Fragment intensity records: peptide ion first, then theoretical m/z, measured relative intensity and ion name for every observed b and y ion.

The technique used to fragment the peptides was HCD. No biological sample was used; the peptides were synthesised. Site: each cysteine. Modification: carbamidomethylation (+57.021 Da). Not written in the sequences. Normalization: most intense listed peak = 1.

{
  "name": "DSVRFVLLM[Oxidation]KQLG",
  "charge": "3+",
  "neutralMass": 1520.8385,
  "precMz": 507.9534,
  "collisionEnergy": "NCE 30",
  "msms": [[189.123,0.15,"y2+"],[203.066,0.08,"b2+"],[229.622,0.03,"b4++"],[303.156,0.05,"b5++"],[352.690,0.13,"b6++"],[353.202,0.14,"y6++"],[409.232,0.06,"b7++"],[445.277,0.23,"y4+"],[458.236,0.12,"b4+"],[592.312,0.47,"y5+"],[605.304,0.42,"b5+"],[660.397,0.11,"y11++"],[667.368,0.28,"b11++"],[704.373,1.00,"b6+"],[705.396,0.62,"y6+"],[817.457,0.73,"b7+"],[818.480,0.38,"y7+"],[930.541,0.14,"b8+"],[1077.576,0.08,"b9+"],[1205.671,0.06,"b10+"]]
}

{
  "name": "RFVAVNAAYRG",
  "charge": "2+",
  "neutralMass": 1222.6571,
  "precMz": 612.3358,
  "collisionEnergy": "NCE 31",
  "msms": [[304.177,0.06,"b2+"],[344.200,0.13,"b6++"],[379.719,0.31,"b7++"],[395.204,0.03,"y3+"],[403.245,0.09,"b3+"],[415.238,0.16,"b8++"],[466.241,0.08,"y4+"],[474.282,0.08,"b4+"],[537.278,0.16,"y5+"],[573.351,0.17,"b5+"],[574.820,1.00,"b10++"],[651.321,0.22,"y6+"],[687.394,0.25,"b6+"],[750.389,0.14,"y7+"],[758.431,0.29,"b7+"],[821.426,0.32,"y8+"],[829.468,0.67,"b8+"],[920.495,0.31,"y9+"],[992.531,0.23,"b9+"],[1067.563,0.60,"y10+"]]
}

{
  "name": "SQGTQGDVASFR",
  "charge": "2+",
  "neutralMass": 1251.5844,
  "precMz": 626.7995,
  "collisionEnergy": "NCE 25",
  "msms": [[175.119,0.03,"y1+"],[216.098,0.56,"b2+"],[273.119,0.12,"b3+"],[322.187,0.06,"y2+"],[374.167,0.10,"b4+"],[409.219,0.13,"y3+"],[440.220,0.04,"y8++"],[480.257,0.19,"y4+"],[490.743,0.03,"y9++"],[502.226,0.06,"b5+"],[519.254,0.04,"y10++"],[579.325,0.12,"y5+"],[583.283,0.07,"y11++"],[674.274,0.02,"b7+"],[694.352,0.08,"y6+"],[751.373,0.57,"y7+"],[773.342,0.03,"b8+"],[844.380,0.02,"b9+"],[879.432,0.36,"y8+"],[980.480,0.16,"y9+"],[1037.501,1.00,"y10+"]]
}

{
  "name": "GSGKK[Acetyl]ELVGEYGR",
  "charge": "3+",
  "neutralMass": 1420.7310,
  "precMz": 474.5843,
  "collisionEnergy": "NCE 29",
  "msms": [[145.061,0.03,"b2+"],[175.119,0.03,"y1+"],[232.140,0.03,"y2+"],[315.166,0.03,"b6++"],[340.672,0.02,"y6++"],[371.708,0.06,"b7++"],[395.204,0.21,"y3+"],[500.283,0.03,"b5+"],[524.246,0.08,"y4+"],[581.268,1.00,"y5+"],[629.325,0.17,"b6+"],[639.346,0.05,"y11++"],[680.336,0.25,"y6+"],[742.409,0.27,"b7+"],[793.420,0.02,"y7+"],[841.478,0.02,"b8+"],[922.463,0.01,"y8+"]]
}

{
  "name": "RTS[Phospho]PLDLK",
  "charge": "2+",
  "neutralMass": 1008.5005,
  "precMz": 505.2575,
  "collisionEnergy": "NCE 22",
  "msms": [[147.113,0.15,"y1+"],[258.156,0.06,"b2+"],[260.197,0.93,"y2+"],[375.224,0.07,"y3+"],[425.154,0.07,"b3+"],[585.361,0.25,"y5+"],[635.291,0.06,"b5+"],[750.318,1.00,"b6+"],[752.359,0.05,"y6+"],[863.402,0.16,"b7+"]]
}

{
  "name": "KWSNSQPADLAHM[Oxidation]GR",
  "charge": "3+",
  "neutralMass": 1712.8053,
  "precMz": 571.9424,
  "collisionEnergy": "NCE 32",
  "msms": [[158.094,0.01,"b2++"],[175.119,0.06,"y1+"],[232.140,0.19,"y2+"],[258.621,0.40,"y4++"],[294.140,0.22,"y5++"],[302.148,0.15,"b5++"],[315.182,0.34,"b2+"],[350.682,0.29,"y6++"],[366.177,0.11,"b6++"],[379.176,0.28,"y3+"],[402.214,0.08,"b3+"],[408.195,0.12,"y7++"],[414.704,0.09,"b7++"],[443.714,0.05,"y8++"],[450.222,0.03,"b8++"],[492.240,0.94,"y9++"],[507.736,0.09,"b9++"],[516.235,0.84,"y4+"],[556.269,0.04,"y10++"],[564.278,0.04,"b10++"],[587.272,0.70,"y5+"],[599.796,0.11,"b11++"],[603.289,0.20,"b5+"],[656.807,0.10,"y12++"],[668.326,0.19,"b12++"],[731.347,0.95,"b6+"],[793.362,0.28,"y14++"],[815.383,0.57,"y7+"],[828.400,0.01,"b7+"],[886.420,0.17,"y8+"],[899.437,0.06,"b8+"],[983.473,1.00,"y9+"],[1014.464,0.49,"b9+"],[1111.531,0.03,"y10+"],[1127.548,0.05,"b10+"],[1198.563,0.13,"y11+"]]
}

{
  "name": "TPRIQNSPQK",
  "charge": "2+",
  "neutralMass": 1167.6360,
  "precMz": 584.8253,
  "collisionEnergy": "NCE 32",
  "msms": [[147.113,0.43,"y1+"],[199.108,0.02,"b2+"],[275.171,0.08,"y2+"],[355.701,0.11,"b6++"],[372.224,0.66,"y3+"],[399.217,0.23,"b7++"],[447.743,0.10,"b8++"],[459.256,0.16,"y4+"],[485.775,0.03,"y8++"],[511.773,0.07,"b9++"],[534.301,0.23,"y9++"],[573.299,0.08,"y5+"],[596.352,0.19,"b5+"],[701.358,0.07,"y6+"],[710.394,0.33,"b6+"],[797.426,1.00,"b7+"],[814.442,0.08,"y7+"],[1022.538,0.57,"b9+"]]
}

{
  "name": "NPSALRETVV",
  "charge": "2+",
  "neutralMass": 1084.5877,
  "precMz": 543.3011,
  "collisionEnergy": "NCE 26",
  "msms": [[118.086,0.38,"y1+"],[212.103,0.35,"b2+"],[217.155,0.19,"y2+"],[299.135,0.08,"b3+"],[318.202,0.08,"y3+"],[370.172,0.04,"b4+"],[384.704,0.50,"b7++"],[435.227,0.50,"b8++"],[484.762,0.69,"b9++"],[486.280,1.00,"y9++"],[603.346,0.15,"y5+"],[639.357,0.04,"b6+"],[716.430,0.38,"y6+"],[768.400,0.42,"b7+"],[787.467,0.50,"y7+"],[869.448,0.38,"b8+"],[874.499,0.58,"y8+"],[968.516,0.23,"b9+"],[971.552,0.08,"y9+"]]
}

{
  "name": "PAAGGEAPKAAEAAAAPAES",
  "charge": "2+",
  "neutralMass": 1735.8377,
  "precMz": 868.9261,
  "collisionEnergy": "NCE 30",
  "msms": [[169.097,0.29,"b2+"],[235.092,0.09,"y2+"],[240.134,0.08,"b3+"],[297.156,0.02,"b4+"],[306.130,0.05,"y3+"],[403.182,1.00,"y4+"],[474.219,0.17,"y5+"],[483.220,0.07,"b6+"],[525.764,0.01,"b12++"],[545.257,0.01,"y6+"],[554.257,0.19,"b7+"],[561.283,0.04,"b13++"],[596.801,0.15,"b14++"],[632.320,0.17,"b15++"],[651.310,0.02,"b8+"],[667.839,0.10,"b16++"],[716.365,0.03,"b17++"],[751.884,0.02,"b18++"],[779.405,0.03,"b9+"],[850.442,0.06,"b10+"],[921.479,0.07,"b11+"],[1050.521,0.05,"b12+"],[1121.559,0.06,"b13+"],[1183.595,0.02,"y13+"],[1192.596,0.07,"b14+"],[1263.633,0.17,"b15+"],[1334.670,0.57,"b16+"],[1497.718,0.01,"y17+"]]
}

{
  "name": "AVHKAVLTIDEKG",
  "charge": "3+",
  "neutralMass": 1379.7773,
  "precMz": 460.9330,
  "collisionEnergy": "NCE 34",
  "msms": [[171.113,0.47,"b2+"],[204.134,0.93,"y2+"],[281.148,0.05,"y5++"],[303.690,0.15,"b6++"],[308.172,0.41,"b3+"],[333.177,0.67,"y3+"],[360.232,0.08,"b7++"],[436.267,0.38,"b4+"],[448.204,1.00,"y4+"],[507.304,0.62,"b5+"],[561.288,0.48,"y5+"],[605.843,0.16,"y11++"],[606.372,0.58,"b6+"],[662.336,0.69,"y6+"],[719.456,0.13,"b7+"],[775.420,0.19,"y7+"],[820.504,0.07,"b8+"],[945.525,0.08,"y9+"],[1073.620,0.06,"y10+"]]
}

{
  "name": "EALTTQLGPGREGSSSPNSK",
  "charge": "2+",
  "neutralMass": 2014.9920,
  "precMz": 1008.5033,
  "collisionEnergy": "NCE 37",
  "msms": [[147.113,0.16,"y1+"],[201.087,0.77,"b2+"],[234.145,0.40,"y2+"],[314.171,0.24,"b3+"],[348.188,0.17,"y3+"],[415.219,0.11,"b4+"],[445.241,0.71,"y4+"],[532.273,0.16,"y5+"],[619.305,0.06,"y6+"],[686.844,0.08,"y14++"],[706.337,0.10,"y7+"],[763.358,0.11,"y8+"],[851.921,0.07,"y17++"],[892.401,0.06,"y9+"],[1105.523,0.08,"y11+"],[1124.606,0.06,"b11+"],[1202.576,0.41,"y12+"],[1259.597,1.00,"y13+"],[1372.682,0.46,"y14+"],[1484.734,0.08,"b15+"],[1500.740,0.21,"y15+"],[1571.766,0.13,"b16+"],[1601.788,0.22,"y16+"],[1702.835,0.15,"y17+"]]
}

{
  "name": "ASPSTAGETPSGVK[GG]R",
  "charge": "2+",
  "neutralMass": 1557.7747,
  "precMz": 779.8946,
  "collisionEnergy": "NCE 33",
  "msms": [[159.076,0.03,"b2+"],[175.119,0.06,"y1+"],[256.129,0.02,"b3+"],[343.161,0.02,"b4+"],[417.257,0.06,"y2+"],[429.743,0.02,"y7++"],[444.209,0.03,"b5+"],[515.246,0.07,"b6+"],[516.325,0.01,"y3+"],[522.775,0.01,"y9++"],[558.294,0.02,"y10++"],[572.267,0.02,"b7+"],[573.347,0.06,"y4+"],[608.818,0.04,"y11++"],[652.334,0.02,"y12++"],[660.379,0.05,"y5+"],[700.860,0.79,"y13++"],[744.376,0.04,"y14++"],[757.432,1.00,"y6+"],[802.358,0.03,"b9+"],[858.479,0.58,"y7+"],[987.522,0.20,"y8+"],[1044.543,0.91,"y9+"],[1115.580,0.47,"y10+"],[1216.628,0.22,"y11+"],[1303.660,0.15,"y12+"],[1400.713,0.05,"y13+"]]
}

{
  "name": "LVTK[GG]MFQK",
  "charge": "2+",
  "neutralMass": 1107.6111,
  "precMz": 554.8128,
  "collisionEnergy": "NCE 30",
  "msms": [[147.113,0.12,"y1+"],[213.160,0.27,"b2+"],[275.171,0.05,"y2+"],[314.207,0.02,"b3+"],[344.197,0.04,"b5++"],[422.240,0.11,"y3+"],[448.737,0.25,"y6++"],[498.271,0.07,"y7++"],[553.280,0.18,"y4+"],[556.345,0.01,"b4+"],[687.386,0.01,"b5+"],[795.418,0.15,"y5+"],[834.454,0.02,"b6+"],[896.466,1.00,"y6+"],[962.513,0.02,"b7+"],[995.534,0.13,"y7+"]]
}